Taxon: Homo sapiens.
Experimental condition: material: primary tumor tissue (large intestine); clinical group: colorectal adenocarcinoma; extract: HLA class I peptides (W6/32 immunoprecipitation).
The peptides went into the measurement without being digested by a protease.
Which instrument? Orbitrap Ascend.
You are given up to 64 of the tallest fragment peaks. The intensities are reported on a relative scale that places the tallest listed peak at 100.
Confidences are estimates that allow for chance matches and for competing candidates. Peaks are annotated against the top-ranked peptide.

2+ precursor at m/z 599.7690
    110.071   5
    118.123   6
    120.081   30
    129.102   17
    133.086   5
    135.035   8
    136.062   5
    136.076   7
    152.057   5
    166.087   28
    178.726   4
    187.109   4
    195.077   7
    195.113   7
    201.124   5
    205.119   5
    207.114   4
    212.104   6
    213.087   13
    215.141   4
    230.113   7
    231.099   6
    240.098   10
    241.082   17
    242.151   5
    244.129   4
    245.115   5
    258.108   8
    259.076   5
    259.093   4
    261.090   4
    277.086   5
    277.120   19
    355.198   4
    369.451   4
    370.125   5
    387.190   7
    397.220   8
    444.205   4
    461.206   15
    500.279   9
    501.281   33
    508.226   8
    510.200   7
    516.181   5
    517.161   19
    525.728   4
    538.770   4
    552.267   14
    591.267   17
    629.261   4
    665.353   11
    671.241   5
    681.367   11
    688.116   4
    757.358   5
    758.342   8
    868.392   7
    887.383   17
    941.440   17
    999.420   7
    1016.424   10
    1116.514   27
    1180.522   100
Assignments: imm F at 120.08, y(1) at 166.09, a(2) at 230.11, b(2)-18 at 240.10, b(2)-17 at 241.08, b(2) at 258.11, y(2)-18 at 277.12, b(3)-17 at 370.13, KEE internal at 387.19, b(8)-18^2+ at 508.23, b(4)-18 at 516.18, b(4)-17 at 517.16, y(4) at 552.27, b(5)-18 at 629.26, y(5) at 665.35, b(6)-18 at 757.36, b(6)-17 at 758.34, b(7)-17 at 887.38, b(8)-17 at 1016.42
Sequence: QEEM[Oxidation]LKEEF (99%)
Modified residues: oxidation on M4 | Explained intensity: 34% | From protein: Guanylate-binding protein 4 (GBP4, Q96PP9) | Protein positions: 571-579